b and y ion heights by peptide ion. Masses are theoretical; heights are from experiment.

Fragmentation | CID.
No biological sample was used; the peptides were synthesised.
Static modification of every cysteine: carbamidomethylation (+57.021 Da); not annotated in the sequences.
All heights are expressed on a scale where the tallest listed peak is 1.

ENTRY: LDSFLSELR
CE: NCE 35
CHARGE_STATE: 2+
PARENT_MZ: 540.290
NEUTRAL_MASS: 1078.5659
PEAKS
175.119: 0.080 (y1); 229.118: 0.250 (b2); 288.203: 0.150 (y2); 316.150: 0.110 (b3);
382.719: 0.020 (y6(2+)); 417.246: 0.600 (y3); 426.235: 0.080 (y7(2+)); 463.219: 0.170 (b4);
483.748: 0.030 (y8(2+)); 504.278: 1.000 (y4); 576.303: 0.300 (b5); 617.362: 0.590 (y5);
663.335: 0.050 (b6); 764.430: 0.200 (y6); 792.377: 0.090 (b7); 851.462: 0.780 (y7);
905.461: 0.060 (b8); 966.489: 0.070 (y8)
$$$$

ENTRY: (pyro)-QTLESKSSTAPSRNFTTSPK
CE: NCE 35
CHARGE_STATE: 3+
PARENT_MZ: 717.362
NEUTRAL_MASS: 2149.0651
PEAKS
216.626: 0.010 (y4(2+)); 244.166: 0.100 (y2); 326.171: 0.040 (b3); 331.198: 0.040 (y3);
432.245: 0.020 (y4); 455.214: 0.070 (b4); 475.756: 0.010 (y8(2+)); 533.293: 0.020 (y5);
542.246: 0.070 (b5); 567.799: 0.120 (y10(2+)); 600.791: 0.020 (b12(2+)); 603.317: 0.170 (y11(2+));
653.841: 0.060 (y12(2+)); 670.341: 0.020 (b6); 678.841: 0.040 (b13(2+)); 680.361: 0.040 (y6);
697.357: 0.430 (y13(2+)); 735.863: 0.010 (b14(2+)); 740.873: 1.000 (y14(2+)); 757.373: 0.050 (b7);
794.404: 0.020 (y7); 804.921: 0.350 (y15(2+)); 809.397: 0.030 (b15(2+)); 844.405: 0.010 (b8);
848.437: 0.900 (y16(2+)); 859.921: 0.020 (b16(2+)); 910.445: 0.030 (b17(2+)); 912.958: 0.200 (y17(2+));
945.452: 0.110 (b9); 953.961: 0.070 (b18(2+)); 969.500: 0.020 (y18(2+)); 1002.487: 0.020 (b19(2+));
1016.490: 0.020 (b10); 1020.024: 0.010 (y19(2+)); 1134.590: 0.030 (y10); 1205.627: 0.010 (y11)
$$$$

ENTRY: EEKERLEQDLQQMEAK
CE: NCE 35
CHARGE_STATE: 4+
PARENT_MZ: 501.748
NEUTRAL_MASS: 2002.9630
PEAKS
218.150: 0.060 (y2); 239.620: 0.040 (y4(2+)); 303.649: 0.100 (y5(2+)); 347.193: 0.110 (y3);
348.177: 0.010 (b8(3+)); 367.679: 0.200 (y6(2+)); 386.519: 0.110 (b9(3+)); 424.221: 0.390 (y7(2+));
457.733: 0.110 (b7(2+)); 466.900: 1.000 (b11(3+)); 478.233: 0.400 (y4); 481.734: 0.070 (y8(2+));
509.586: 0.090 (b12(3+)); 521.762: 0.020 (b8(2+)); 553.267: 0.070 (b13(3+)); 579.275: 0.780 (b9(2+));
596.281: 0.070 (b14(3+)); 606.292: 0.910 (y5); 619.960: 0.080 (b15(3+)); 635.817: 0.600 (b10(2+));
699.847: 0.180 (b11(2+)); 734.350: 0.370 (y6); 763.876: 0.100 (b12(2+))
$$$$

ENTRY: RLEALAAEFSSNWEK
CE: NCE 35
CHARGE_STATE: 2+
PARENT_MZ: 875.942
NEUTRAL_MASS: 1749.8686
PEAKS
270.192: 0.010 (b2); 276.155: 0.020 (y2); 399.235: 0.100 (b3); 427.740: 0.020 (b8(2+));
462.235: 0.130 (y3); 470.272: 0.070 (b4); 501.274: 0.010 (b9(2+)); 576.278: 0.080 (y4);
583.356: 0.160 (b5); 584.767: 0.010 (y10(2+)); 645.328: 0.030 (b12(2+)); 654.393: 0.220 (b6);
663.310: 0.130 (y5); 676.828: 0.020 (y12(2+)); 725.430: 0.220 (b7); 738.367: 0.160 (b13(2+));
741.349: 0.020 (y13(2+)); 750.342: 0.170 (y6); 802.889: 0.060 (b14(2+)); 854.473: 1.000 (b8);
897.410: 0.230 (y7); 1001.541: 0.300 (b9); 1026.453: 0.120 (y8); 1088.573: 0.210 (b10);
1097.490: 0.110 (y9); 1168.527: 0.100 (y10); 1175.605: 0.120 (b11); 1281.611: 0.020 (y11);
1289.648: 0.420 (b12); 1352.648: 0.100 (y12); 1475.728: 0.320 (b13); 1481.691: 0.020 (y13);
1594.775: 0.050 (y14); 1604.770: 0.320 (b14)
$$$$

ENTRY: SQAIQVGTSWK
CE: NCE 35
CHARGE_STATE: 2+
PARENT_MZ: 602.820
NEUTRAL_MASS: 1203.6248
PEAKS
216.098: 0.320 (b2); 287.135: 0.440 (b3); 333.192: 0.090 (y2); 339.184: 0.010 (y6(2+));
400.219: 0.320 (b4); 403.214: 0.010 (y7(2+)); 420.224: 0.180 (y3); 495.274: 0.040 (y9(2+));
521.272: 0.260 (y4); 528.278: 0.220 (b5); 559.304: 0.120 (y10(2+)); 578.293: 0.590 (y5);
627.346: 0.240 (b6); 677.362: 0.370 (y6); 684.367: 0.120 (b7); 785.415: 0.120 (b8);
805.420: 0.850 (y7); 872.447: 0.050 (b9); 918.504: 0.430 (y8); 989.541: 1.000 (y9);
1058.526: 0.120 (b10)
$$$$

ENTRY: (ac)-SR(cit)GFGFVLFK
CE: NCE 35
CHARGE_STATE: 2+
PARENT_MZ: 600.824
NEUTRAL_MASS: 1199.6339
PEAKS
287.135: 0.140 (b2); 294.181: 0.670 (y2); 327.205: 0.100 (y5(2+)); 344.156: 0.310 (b3);
397.695: 0.070 (b7(2+)); 407.265: 0.430 (y3); 457.760: 0.060 (y8(2+)); 491.225: 0.430 (b4);
506.334: 0.430 (y4); 527.771: 0.180 (b9(2+)); 536.303: 0.640 (y9(2+)); 548.246: 0.080 (b5);
653.402: 0.200 (y5); 695.315: 0.290 (b6); 710.424: 0.960 (y6); 794.383: 0.340 (b7);
857.492: 0.320 (y7); 907.467: 0.540 (b8); 914.513: 1.000 (y8); 1054.536: 0.360 (b9)
$$$$

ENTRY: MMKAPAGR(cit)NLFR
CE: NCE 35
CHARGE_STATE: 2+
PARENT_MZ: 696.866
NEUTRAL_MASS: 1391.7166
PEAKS
263.088: 0.020 (b2); 391.183: 0.110 (b3); 435.271: 0.010 (y3); 462.220: 0.470 (b4);
466.259: 0.010 (y8(2+)); 501.778: 0.020 (y9(2+)); 549.314: 0.060 (y4); 559.273: 0.010 (b5);
565.825: 0.220 (y10(2+)); 630.310: 0.030 (b6); 631.345: 0.040 (y11(2+)); 687.332: 0.350 (b7);
763.421: 0.040 (y6); 834.458: 0.010 (y7); 844.417: 0.010 (b8); 931.511: 1.000 (y8);
1002.548: 0.370 (y9); 1130.643: 0.030 (y10); 1218.612: 0.020 (b11)
$$$$

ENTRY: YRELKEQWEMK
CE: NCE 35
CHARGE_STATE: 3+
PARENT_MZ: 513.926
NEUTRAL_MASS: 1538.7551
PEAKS
147.113: 0.030 (y1); 278.153: 0.860 (y2); 297.141: 0.010 (y4(2+)); 320.172: 0.090 (b2);
345.700: 0.040 (b5(2+)); 407.196: 0.070 (y3); 410.222: 0.240 (b6(2+)); 425.692: 0.080 (y6(2+));
449.214: 0.330 (b3); 474.251: 0.080 (b7(2+)); 489.739: 0.060 (y7(2+)); 546.281: 0.380 (y8(2+));
562.298: 0.470 (b4); 567.291: 0.080 (b8(2+)); 593.275: 0.270 (y4); 610.803: 0.030 (y9(2+));
631.812: 1.000 (b9(2+)); 688.853: 0.150 (y10(2+)); 690.393: 0.380 (b5); 697.332: 0.470 (b10(2+));
721.334: 0.140 (y5); 819.436: 0.090 (b6); 850.376: 0.200 (y6); 947.495: 0.050 (b7);
978.471: 0.010 (y7)
$$$$

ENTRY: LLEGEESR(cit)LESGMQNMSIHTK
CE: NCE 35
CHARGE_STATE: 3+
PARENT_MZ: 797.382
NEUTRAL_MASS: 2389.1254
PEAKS
227.175: 0.020 (b2); 356.218: 0.030 (b3); 385.219: 0.020 (y3); 498.303: 0.010 (y4);
542.282: 0.020 (b5); 573.773: 0.020 (y10(2+)); 585.336: 0.030 (y5); 617.289: 0.040 (y11(2+));
671.325: 0.030 (b6); 681.811: 0.050 (y12(2+)); 716.376: 0.130 (y6); 738.353: 0.110 (y13(2+));
780.864: 0.020 (b14(2+)); 816.895: 0.030 (y14(2+)); 830.419: 0.030 (y7); 860.411: 0.150 (y15(2+));
903.406: 0.030 (b16(2+)); 915.442: 0.030 (b8); 924.933: 0.140 (y16(2+)); 958.477: 0.020 (y8);
989.454: 0.060 (y17(2+)); 1017.965: 0.470 (y18(2+)); 1028.526: 0.010 (b9); 1071.993: 0.020 (b19(2+));
1082.486: 1.000 (y19(2+)); 1139.028: 0.050 (y20(2+)); 1157.568: 0.010 (b10); 1233.571: 0.010 (y11)
$$$$

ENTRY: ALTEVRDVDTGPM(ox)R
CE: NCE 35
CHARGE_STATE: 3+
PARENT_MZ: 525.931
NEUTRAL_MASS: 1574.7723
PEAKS
185.128: 0.040 (b2); 210.107: 0.010 (y3(2+)); 238.618: 0.020 (y4(2+)); 286.176: 0.020 (b3);
289.142: 0.050 (y5(2+)); 346.655: 0.020 (y6(2+)); 419.207: 0.100 (y3); 442.745: 0.110 (b8(2+));
476.229: 0.080 (y4); 500.259: 0.080 (b9(2+)); 514.287: 0.610 (b5); 531.753: 0.060 (y9(2+));
550.783: 0.070 (b10(2+)); 577.276: 0.100 (y5); 579.293: 0.060 (b11(2+)); 581.288: 0.160 (y10(2+));
645.809: 0.070 (y11(2+)); 692.303: 0.140 (y6); 696.333: 1.000 (y12(2+)); 701.338: 0.020 (b13(2+));
785.415: 0.010 (b7); 884.484: 0.010 (b8); 999.511: 0.010 (b9)
$$$$

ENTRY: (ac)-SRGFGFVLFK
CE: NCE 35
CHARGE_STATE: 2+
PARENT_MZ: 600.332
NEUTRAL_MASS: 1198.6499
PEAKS
286.151: 0.140 (b2); 294.181: 0.220 (y2); 327.205: 0.030 (y5(2+)); 343.172: 0.030 (b3);
347.669: 0.040 (b6(2+)); 355.715: 0.050 (y6(2+)); 397.203: 0.030 (b7(2+)); 407.265: 0.430 (y3);
429.250: 0.070 (y7(2+)); 490.241: 0.040 (b4); 506.334: 0.480 (y4); 527.279: 0.030 (b9(2+));
547.262: 0.030 (b5); 653.402: 0.120 (y5); 694.331: 0.050 (b6); 710.424: 0.670 (y6);
793.399: 0.100 (b7); 857.492: 0.100 (y7); 906.483: 0.020 (b8); 914.513: 1.000 (y8);
1053.552: 0.060 (b9); 1070.615: 0.030 (y9)
$$$$

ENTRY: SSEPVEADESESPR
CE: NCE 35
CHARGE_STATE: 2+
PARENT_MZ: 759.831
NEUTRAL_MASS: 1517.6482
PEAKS
272.172: 0.080 (y2); 304.114: 0.040 (b3); 359.204: 0.150 (y3); 401.167: 0.050 (b4);
410.178: 0.020 (y7(2+)); 488.246: 0.070 (y4); 500.235: 0.090 (b5); 510.217: 0.020 (y9(2+));
559.752: 0.040 (y10(2+)); 575.278: 0.180 (y5); 608.278: 1.000 (y11(2+)); 629.278: 0.150 (b6);
700.315: 0.160 (b7); 704.321: 0.140 (y6); 716.315: 0.350 (y13(2+)); 815.342: 0.120 (b8);
819.348: 0.350 (y7); 890.385: 0.320 (y8); 944.384: 0.050 (b9); 1019.428: 0.300 (y9);
1031.416: 0.020 (b10); 1118.496: 0.070 (y10); 1160.459: 0.110 (b11); 1215.549: 0.380 (y11);
1247.491: 0.070 (b12)
$$$$